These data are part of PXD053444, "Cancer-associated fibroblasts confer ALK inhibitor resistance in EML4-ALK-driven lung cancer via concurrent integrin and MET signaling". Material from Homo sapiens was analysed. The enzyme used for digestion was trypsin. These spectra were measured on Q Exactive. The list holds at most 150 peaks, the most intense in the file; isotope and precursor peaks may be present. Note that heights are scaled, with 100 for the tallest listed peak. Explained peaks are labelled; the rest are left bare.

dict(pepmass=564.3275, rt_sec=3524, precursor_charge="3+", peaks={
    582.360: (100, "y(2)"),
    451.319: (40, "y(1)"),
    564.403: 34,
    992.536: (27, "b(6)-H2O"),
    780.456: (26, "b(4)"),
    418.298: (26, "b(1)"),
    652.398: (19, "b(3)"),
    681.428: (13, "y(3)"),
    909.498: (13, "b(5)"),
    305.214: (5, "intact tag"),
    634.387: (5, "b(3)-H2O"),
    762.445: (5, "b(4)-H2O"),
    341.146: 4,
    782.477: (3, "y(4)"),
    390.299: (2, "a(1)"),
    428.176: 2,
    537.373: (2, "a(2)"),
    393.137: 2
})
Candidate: (+304.21)-LFSQETVMK(+304.21) 0.99
Modifications: a TMTpro tag on the N-terminus and a TMTpro tag on K9; Theoretical neutral mass: 1689.9621 Da; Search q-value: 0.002; Order not shown by the fragments: F2-S3